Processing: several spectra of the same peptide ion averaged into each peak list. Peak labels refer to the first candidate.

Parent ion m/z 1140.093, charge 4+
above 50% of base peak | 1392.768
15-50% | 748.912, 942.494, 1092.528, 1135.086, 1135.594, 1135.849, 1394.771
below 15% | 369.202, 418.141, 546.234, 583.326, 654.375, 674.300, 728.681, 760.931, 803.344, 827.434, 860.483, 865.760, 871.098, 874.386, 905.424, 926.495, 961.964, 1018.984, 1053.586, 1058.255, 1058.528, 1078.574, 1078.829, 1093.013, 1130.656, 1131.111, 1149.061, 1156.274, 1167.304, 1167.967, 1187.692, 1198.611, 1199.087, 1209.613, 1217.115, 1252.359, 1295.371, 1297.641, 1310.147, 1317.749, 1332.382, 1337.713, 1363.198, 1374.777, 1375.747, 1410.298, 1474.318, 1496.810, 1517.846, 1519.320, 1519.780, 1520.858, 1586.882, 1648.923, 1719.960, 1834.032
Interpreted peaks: {"1392.768": "y13", "1135.594": "precursor-H2O++++", "1135.849": "precursor-NH3++++", "1092.528": "b22++", "1520.858": "y14", "1093.013": "b22++ iso1", "1053.586": "y10", "1018.984": "b21++", "1149.061": "b23++", "1648.923": "y15", "1078.574": "y42++++", "1374.777": "y25++", "1719.960": "y16", "1078.829": "y42++++ iso1", "369.202": "y3", "961.964": "b20++", "674.300": "b6", "1297.641": "b26-H2O++", "1167.304": "y34+++", "1834.032": "y36-NH3++", "905.424": "b19++", "1586.882": "y29++", "1252.359": "y37+++", "728.681": "b22+++", "1375.747": "y13-NH3", "760.931": "y14++", "1410.298": "y26++", "1198.611": "b24++", "1295.371": "y38+++", "1058.255": "y29+++", "654.375": "y6", "418.141": "b4", "546.234": "b5", "1363.198": "b27++", "1187.692": "y22++", "860.483": "y16++", "874.386": "b8", "803.344": "b7"}
Potential peptides:
  MDGNKQEAALGAGAAHSEALNFIVN(deam)TILAQKPELSAQLTAIGHR	fairly high
  MDGNKQEAALGAGAAHSEALN(deam)FIVNTILAQKPELSAQLTAIGHR	very low
These differ only in where the modification sits.
Mods: deamidation on N25 | Molecular formula: C197H322N58O64S | Monoisotopic mass: 4556.3446 Da | Bond coverage: 23 of 43 | From protein: Acetate kinase (ackA, P0A6A3) | Protein positions: 48-91 | Organism: Escherichia coli | Residues the ladder does not order: M1-D2, G3-N4, A9-L10, G11-A15, H16-E18, N25-I27, P32-L34, S35-L38, T39-I41, G42-R44

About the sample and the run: Source organism: Escherichia coli. The peptide ions were fragmented by HCD.